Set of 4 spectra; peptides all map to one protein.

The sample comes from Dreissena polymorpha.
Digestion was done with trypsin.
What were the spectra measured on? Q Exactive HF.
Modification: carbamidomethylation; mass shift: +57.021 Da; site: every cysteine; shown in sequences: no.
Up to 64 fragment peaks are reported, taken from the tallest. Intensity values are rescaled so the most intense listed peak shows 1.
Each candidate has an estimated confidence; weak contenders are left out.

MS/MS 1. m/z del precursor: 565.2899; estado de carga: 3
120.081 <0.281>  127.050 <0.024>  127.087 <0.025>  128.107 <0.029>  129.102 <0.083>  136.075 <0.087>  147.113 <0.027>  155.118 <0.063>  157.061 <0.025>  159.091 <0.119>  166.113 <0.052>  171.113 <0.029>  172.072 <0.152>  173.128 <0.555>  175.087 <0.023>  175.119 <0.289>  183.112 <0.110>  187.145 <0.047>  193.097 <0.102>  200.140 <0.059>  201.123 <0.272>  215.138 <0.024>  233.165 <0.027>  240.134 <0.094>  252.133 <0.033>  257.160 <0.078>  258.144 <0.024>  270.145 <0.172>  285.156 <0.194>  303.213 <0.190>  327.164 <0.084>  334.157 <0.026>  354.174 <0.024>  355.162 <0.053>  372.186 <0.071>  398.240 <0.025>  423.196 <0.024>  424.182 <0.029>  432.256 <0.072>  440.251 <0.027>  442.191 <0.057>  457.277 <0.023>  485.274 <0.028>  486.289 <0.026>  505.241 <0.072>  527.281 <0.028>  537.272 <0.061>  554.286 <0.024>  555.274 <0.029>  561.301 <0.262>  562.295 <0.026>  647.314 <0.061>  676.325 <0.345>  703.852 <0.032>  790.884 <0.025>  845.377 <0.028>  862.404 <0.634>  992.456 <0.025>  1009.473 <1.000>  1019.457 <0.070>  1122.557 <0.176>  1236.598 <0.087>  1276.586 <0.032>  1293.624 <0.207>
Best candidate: ISSLGNIFWDEEKR
Estimated probability: 0.99
Marked peaks:
immonium F: 120.081
immonium W: 159.091
internal LG: 171.113
internal GN: 172.072
a2+: 173.128
y1+: 175.119
b2-H2O+: 183.112
b2+: 201.123
internal EK-H2O: 240.134
internal EK: 258.144
b3-H2O+: 270.145
internal LGN: 285.156
y2+: 303.213
internal FW: 334.157
internal SLGN: 372.186
internal LGNI: 398.240
y6-NH3++: 423.196
y3+: 432.256
b5-H2O+: 440.251
y7++: 505.241
b6-NH3+: 555.274
y4+: 561.301
y10++: 647.314
y5+: 676.325
y11++: 703.852
y13++: 790.884
y6-NH3+: 845.377
y6+: 862.404
y7-NH3+: 992.456
y7+: 1009.473
y8+: 1122.557
y9+: 1236.598
y10-NH3+: 1276.586
y10+: 1293.624

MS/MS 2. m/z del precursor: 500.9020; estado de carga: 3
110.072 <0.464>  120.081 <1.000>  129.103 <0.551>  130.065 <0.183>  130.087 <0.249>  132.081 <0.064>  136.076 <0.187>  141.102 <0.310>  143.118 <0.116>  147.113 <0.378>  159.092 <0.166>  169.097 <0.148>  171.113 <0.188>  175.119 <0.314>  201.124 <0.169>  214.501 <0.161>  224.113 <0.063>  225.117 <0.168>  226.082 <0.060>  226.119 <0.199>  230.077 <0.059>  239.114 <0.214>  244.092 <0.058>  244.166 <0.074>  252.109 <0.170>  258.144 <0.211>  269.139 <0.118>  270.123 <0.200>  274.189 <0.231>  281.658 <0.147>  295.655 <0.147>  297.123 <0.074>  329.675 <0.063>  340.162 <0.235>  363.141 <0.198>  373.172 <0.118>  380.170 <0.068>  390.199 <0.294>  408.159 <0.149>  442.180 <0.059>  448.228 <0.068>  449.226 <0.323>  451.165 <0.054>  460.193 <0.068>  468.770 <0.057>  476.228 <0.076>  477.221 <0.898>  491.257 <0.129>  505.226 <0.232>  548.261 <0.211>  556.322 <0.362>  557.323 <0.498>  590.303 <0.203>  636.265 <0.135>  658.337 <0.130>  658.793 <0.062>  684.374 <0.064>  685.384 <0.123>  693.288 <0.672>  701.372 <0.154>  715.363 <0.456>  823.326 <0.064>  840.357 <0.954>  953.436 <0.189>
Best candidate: APQNHIFGMDNEK
Estimated probability: 0.99
Marked peaks:
immonium H: 110.072
immonium F: 120.081
y1-H2O+: 129.103
y1-NH3+: 130.087
a2+: 141.102
y1+: 147.113
b2+: 169.097
internal NH-CO: 224.113
internal NE-H2O: 226.082
internal PQ: 226.119
internal DN: 230.077
internal NE: 244.092
internal NH: 252.109
y2-H2O+: 258.144
internal PQN: 340.162
y3-NH3+: 373.172
internal QNH: 380.170
y3+: 390.199
internal FGMD: 451.165
y8++: 477.221
y4+: 505.226
b5+: 548.261
internal PQNHI: 590.303
y5+: 636.265
y6+: 693.288
y7-NH3+: 823.326
y7+: 840.357
y8+: 953.436

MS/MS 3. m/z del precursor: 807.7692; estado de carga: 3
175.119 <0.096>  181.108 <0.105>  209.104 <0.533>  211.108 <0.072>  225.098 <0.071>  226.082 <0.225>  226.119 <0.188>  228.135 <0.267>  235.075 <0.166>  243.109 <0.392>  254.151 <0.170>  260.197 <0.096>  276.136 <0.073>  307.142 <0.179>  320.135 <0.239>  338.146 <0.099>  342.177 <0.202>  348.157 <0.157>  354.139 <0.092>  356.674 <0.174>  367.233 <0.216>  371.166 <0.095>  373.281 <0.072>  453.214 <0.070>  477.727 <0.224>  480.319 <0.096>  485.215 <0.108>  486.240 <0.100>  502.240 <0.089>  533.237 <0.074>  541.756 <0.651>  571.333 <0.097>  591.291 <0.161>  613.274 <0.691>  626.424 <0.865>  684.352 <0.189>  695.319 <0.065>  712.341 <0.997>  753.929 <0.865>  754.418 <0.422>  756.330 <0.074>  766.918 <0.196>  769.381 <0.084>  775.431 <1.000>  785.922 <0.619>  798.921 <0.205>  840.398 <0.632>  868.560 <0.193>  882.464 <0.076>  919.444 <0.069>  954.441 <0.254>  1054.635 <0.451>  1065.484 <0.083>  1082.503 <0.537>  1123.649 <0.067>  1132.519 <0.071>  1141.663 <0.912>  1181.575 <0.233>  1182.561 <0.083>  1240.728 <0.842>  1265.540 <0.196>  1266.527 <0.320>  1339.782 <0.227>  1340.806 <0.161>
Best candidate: HAEFQVQNQVVSGENKPGVLLK
Estimated probability: 0.99
Marked peaks:
a2+: 181.108
b2+: 209.104
internal QV: 228.135
b4++: 243.109
internal PGV: 254.151
y2+: 260.197
internal FQ: 276.136
b5++: 307.142
b3-H2O+: 320.135
b3+: 338.146
internal VQN: 342.177
b6-NH3++: 348.157
b6++: 356.674
internal PGVL: 367.233
internal QNQ: 371.166
y3+: 373.281
b8++: 477.727
internal PGVLL: 480.319
b4+: 485.215
b9-NH3++: 533.237
b9++: 541.756
y11++: 571.333
b10++: 591.291
b5+: 613.274
y6+: 626.424
a6+: 684.352
b6-NH3+: 695.319
b6+: 712.341
b7+: 840.398
y8+: 868.560
b8+: 954.441
y10+: 1054.635
b9-NH3+: 1065.484
b9+: 1082.503
y11-H2O+: 1123.649
y11+: 1141.663
b10+: 1181.575
y12+: 1240.728
y13+: 1339.782

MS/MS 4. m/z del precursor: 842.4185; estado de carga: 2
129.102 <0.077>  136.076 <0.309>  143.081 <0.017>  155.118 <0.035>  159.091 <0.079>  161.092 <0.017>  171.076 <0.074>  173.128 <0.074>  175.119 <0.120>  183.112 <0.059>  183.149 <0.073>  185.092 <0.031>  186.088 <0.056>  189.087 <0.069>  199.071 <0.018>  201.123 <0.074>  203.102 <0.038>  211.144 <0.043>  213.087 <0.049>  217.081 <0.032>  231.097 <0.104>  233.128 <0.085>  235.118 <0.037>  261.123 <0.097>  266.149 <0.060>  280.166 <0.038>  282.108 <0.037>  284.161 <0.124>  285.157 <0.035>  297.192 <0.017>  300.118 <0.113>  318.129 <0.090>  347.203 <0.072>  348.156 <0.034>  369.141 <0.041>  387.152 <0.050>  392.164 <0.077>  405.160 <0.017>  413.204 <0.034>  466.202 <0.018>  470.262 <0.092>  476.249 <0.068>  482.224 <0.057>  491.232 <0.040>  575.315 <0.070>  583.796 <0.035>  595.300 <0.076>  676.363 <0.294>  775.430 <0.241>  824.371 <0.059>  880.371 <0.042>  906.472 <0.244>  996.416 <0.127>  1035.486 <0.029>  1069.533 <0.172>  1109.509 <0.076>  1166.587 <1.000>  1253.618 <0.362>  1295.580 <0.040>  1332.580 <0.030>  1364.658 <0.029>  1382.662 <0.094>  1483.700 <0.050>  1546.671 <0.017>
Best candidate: LSTESPYMVTVETAR
Estimated probability: 0.99
Marked peaks:
immonium Y: 136.076
a2+: 173.128
y1+: 175.119
b2-H2O+: 183.112
internal SP: 185.092
internal ES-H2O: 199.071
b2+: 201.123
internal TE-CO: 203.102
internal TE-H2O: 213.087
internal ES: 217.081
internal TE: 231.097
internal PY-CO: 233.128
internal PY: 261.123
b3-H2O+: 284.161
internal STE-H2O: 300.118
internal STE: 318.129
y3+: 347.203
internal SPY: 348.156
internal PYM: 392.164
internal STES: 405.160
b4-H2O+: 413.204
y4+: 476.249
internal PYMV: 491.232
y5+: 575.315
y10++: 583.796
y6+: 676.363
y7+: 775.430
y8+: 906.472
y9+: 1069.533
b10+: 1109.509
y10+: 1166.587
y11+: 1253.618
y12-H2O+: 1364.658
y12+: 1382.662
y13+: 1483.700
Probable second peptide in the scan: STYPSSGHYGGHWLGDNDSFWR, charge 3, m/z 842.70; its peaks: b2+ 189.087, y4+ 595.300, y6+ 824.371, y8+ 996.416, y10+ 1295.580, y13+ 1546.671

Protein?
VWFD domain-containing protein (DPMN_105036, A0A9D4H8U5).